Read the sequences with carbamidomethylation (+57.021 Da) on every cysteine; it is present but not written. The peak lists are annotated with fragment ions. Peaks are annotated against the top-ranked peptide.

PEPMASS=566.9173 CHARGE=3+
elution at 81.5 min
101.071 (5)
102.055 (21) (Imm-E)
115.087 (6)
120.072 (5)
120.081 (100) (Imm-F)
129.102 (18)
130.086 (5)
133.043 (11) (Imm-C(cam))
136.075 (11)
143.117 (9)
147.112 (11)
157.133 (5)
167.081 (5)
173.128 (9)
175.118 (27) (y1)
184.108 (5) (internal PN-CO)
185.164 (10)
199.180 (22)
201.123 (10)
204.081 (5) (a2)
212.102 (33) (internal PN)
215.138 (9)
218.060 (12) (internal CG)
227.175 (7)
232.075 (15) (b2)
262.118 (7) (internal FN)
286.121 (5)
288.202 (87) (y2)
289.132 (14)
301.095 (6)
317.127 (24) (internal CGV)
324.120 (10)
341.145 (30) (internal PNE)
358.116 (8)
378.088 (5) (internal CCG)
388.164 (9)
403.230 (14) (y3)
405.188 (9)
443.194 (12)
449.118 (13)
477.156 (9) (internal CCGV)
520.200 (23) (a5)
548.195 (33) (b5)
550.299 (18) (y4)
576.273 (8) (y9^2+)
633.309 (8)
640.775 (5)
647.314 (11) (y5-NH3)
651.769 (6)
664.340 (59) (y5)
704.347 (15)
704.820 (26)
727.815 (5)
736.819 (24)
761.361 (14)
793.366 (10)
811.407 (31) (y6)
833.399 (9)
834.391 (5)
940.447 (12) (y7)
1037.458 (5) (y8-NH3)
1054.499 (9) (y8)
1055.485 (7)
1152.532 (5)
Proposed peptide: ACCGVPNEFNFDLR (99%)
Modifications: only the fixed ones
Matched intensity: 62%
Cleavages seen: 10 of 13
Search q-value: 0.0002
Residues the ladder does not order: A1-C2, C3-V5

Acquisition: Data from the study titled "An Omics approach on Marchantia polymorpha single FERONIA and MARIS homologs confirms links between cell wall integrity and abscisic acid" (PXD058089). Sample organism: Marchantia polymorpha. Sample details: run type: fraction series; material: thallus with rhizoids; pooled conditions: Tak-1, Tak-2, Mpfer-1, Mpmri-1; extract: strong cation exchange fractionation; fraction: SCX fraction 7. The protease used was trypsin. MS/MS on Q Exactive Plus, fragmentation by HCD.